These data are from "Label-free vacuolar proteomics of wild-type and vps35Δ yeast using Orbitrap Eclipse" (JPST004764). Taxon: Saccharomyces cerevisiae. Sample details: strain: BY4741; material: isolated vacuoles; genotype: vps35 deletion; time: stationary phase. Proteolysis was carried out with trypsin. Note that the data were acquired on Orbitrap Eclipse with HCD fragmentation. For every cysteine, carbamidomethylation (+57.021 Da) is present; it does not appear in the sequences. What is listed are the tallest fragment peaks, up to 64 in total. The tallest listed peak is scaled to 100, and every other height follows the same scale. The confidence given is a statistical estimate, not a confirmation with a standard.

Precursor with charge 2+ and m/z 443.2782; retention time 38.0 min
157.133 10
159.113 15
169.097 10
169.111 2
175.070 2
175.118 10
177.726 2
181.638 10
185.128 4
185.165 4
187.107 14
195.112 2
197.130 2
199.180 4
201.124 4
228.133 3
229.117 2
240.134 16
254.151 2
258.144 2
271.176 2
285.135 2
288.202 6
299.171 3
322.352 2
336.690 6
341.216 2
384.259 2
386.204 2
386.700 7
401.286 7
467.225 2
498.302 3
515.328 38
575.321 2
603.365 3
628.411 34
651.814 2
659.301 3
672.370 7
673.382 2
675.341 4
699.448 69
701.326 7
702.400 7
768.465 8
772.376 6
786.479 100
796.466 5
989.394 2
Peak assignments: 175.118 = y1 +R, 288.202 = y2 +L, 401.286 = y3 +L, 515.328 = y4 +N, 628.411 = y5 +L, 699.448 = y6 +A, 786.479 = y7 +S, 187.107 = b2 +VS, 258.144 = b3 +A, 271.176 = y2-NH3, 384.259 = y3-NH3, 498.302 = y4-NH3, 768.465 = y7-H2O, 169.097 = b2-H2O, 240.134 = b3-H2O, 159.113 = a2, 157.133 = AL-CO internal, 185.128 = AL internal, 228.133 = LN internal, 299.171 = ALN internal, 341.216 = LNL internal, 386.204 = SALN internal
Interpretation: VSALNLLR
Conf.: 99%
Mods: none | Molecular formula: C39H72N12O11 | Calculated monoisotopic mass: 884.5444 Da | Matched intensity: 78% | Protein match: Restriction of telomere capping protein 5 (RTC5, Q12108) | Position in protein: 219-226 | Species: Saccharomyces cerevisiae | Observed mass: 884.542 Da | Order not shown by the fragments: none